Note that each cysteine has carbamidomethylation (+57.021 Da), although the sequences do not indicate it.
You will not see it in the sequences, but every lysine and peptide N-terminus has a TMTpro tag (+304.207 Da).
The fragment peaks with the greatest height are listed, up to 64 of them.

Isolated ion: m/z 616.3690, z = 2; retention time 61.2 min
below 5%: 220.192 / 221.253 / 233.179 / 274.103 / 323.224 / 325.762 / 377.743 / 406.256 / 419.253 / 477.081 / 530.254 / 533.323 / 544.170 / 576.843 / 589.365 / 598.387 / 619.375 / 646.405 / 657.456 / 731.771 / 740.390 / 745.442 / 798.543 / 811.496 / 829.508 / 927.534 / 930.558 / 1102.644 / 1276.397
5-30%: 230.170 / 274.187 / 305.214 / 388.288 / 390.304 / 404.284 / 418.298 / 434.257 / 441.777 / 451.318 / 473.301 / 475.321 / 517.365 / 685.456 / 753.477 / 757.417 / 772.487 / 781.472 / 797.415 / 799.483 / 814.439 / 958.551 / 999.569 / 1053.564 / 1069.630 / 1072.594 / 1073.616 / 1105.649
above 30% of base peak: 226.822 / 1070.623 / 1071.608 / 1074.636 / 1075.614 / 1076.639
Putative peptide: LGPLSGEVR (confidence 0.99)
Mods: only the fixed ones; Chemical formula: C48[13C]7H95N13[15N]2O16; Precursor error: -1.8 ppm; Share of listed intensity explained: 24%; Cleavages seen: 6 of 8; Precursor neutral mass: 1230.723 Da; Residues the ladder does not order: P3-L4, V8-R9
Matched peaks: 274.187 (y2), 757.417 (y7), 814.439 (y8), 418.298 (b1), 475.321 (b2), 685.456 (b4), 772.487 (b5), 829.508 (b6), 958.551 (b7), 530.254 (y5-17), 740.390 (y7-17), 797.415 (y8-17), 811.496 (b6-18), 390.304 (a1), 657.456 (a4), 930.558 (a7), 274.103 (int. SGE), 305.214 (intact tag)

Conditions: Digestion protease: trypsin. The mass spectrometer used for acquisition was Orbitrap Fusion Lumos.